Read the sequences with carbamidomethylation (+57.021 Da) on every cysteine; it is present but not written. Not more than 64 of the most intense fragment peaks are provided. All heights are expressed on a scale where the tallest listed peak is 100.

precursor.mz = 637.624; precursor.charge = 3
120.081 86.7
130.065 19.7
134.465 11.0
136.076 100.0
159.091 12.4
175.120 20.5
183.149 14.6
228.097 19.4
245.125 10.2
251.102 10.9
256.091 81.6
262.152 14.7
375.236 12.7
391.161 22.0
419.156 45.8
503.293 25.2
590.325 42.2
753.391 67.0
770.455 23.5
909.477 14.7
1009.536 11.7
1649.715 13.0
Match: (+26)-NDYFSDFSGVYSQISR
Probability: 90%
Modified residues: an acetaldehyde adduct on the N-terminus
Theoretical neutral mass: 1909.8483 Da
Intensity explained: 86%
Fragment assignments:
136.076 → imm(Y)
120.081 → imm(F)
256.091 → b2
753.391 → y6
419.156 → b3
590.325 → y5
503.293 → y4
391.161 → a3
175.120 → y1
228.097 → a2
262.152 → y2
909.477 → y8
1649.715 → b14
375.236 → y3
251.102 → YS internal
245.125 → y2-NH3

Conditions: The proteins were cleaved with trypsin. MS instrument: Q Exactive HF.